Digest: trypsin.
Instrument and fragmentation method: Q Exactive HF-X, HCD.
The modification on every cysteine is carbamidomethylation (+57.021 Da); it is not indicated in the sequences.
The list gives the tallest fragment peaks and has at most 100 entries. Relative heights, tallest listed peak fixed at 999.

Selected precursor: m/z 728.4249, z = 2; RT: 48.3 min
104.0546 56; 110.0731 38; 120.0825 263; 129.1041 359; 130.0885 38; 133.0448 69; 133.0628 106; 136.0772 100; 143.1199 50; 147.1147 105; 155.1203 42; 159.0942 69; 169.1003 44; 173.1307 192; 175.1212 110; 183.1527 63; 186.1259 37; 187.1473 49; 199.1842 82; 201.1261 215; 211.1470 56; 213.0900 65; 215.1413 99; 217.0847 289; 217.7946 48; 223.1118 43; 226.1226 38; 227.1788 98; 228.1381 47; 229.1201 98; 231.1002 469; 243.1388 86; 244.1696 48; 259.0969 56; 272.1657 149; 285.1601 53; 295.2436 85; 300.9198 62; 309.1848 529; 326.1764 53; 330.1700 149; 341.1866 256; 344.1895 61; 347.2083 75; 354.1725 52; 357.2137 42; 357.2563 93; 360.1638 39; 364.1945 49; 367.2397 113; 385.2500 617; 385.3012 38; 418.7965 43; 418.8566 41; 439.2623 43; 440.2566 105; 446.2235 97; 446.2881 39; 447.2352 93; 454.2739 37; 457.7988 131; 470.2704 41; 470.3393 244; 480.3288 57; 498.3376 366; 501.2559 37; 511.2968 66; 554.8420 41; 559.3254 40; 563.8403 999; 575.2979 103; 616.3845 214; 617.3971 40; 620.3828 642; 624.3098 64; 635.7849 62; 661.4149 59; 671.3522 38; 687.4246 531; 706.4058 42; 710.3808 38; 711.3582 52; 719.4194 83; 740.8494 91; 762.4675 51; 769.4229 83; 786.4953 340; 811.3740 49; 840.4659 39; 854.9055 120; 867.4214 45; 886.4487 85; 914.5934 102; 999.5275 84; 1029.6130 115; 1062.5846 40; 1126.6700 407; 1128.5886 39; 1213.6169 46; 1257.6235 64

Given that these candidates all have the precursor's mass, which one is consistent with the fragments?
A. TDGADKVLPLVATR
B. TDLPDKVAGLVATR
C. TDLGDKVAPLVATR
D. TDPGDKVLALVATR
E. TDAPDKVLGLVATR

B fits best.

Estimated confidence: 99%
Peaks accounted for: y11(2+) 563.8403; y12(2+) 620.3828; internal LVAT 385.2500; y7 687.4246; y11 1126.6700; y8 786.4953; b2 217.0847; internal PDK 341.1866; y6 616.3845; internal VAT 272.1657; b3 330.1700; y9(2+) 457.7988; y10 1029.6130; y1 175.1212; internal PDKV 440.2566; y9 914.5934; b7 769.4229; precursor-H2O(2+) 719.4194; y3 347.2083; internal PDKVA 511.2968; internal DLP 326.1764; internal VAG 228.1381; internal LPDK 454.2739